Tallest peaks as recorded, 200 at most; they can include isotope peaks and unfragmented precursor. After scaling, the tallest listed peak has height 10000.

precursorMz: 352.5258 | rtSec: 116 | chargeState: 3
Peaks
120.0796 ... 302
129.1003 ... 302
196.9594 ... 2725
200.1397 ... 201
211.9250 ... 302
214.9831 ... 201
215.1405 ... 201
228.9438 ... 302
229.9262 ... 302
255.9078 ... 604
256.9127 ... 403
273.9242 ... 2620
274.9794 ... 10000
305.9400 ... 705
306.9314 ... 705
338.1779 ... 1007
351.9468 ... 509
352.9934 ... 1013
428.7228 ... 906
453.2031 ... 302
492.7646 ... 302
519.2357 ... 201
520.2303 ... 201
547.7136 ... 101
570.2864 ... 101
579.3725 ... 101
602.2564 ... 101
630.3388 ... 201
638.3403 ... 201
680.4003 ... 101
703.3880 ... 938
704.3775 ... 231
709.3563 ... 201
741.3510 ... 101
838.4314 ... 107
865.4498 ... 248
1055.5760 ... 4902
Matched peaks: 338.18 y2+, 453.20 y3+, 709.36 y6+, 428.72 y7++, 492.76 y8++, 200.14 b2+, 838.43 y7-H2O+, 120.08 F immonium
Peptide matches:
* AKFAGKDYR	90%
PTMs: none; Bonds covered: 5 of 8

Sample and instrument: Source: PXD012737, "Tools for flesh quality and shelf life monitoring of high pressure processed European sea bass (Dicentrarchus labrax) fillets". The sample originates from Dicentrarchus labrax. Conditions of this sample: run type: pooled QC. Protease used: trypsin. Data were collected on TripleTOF 5600.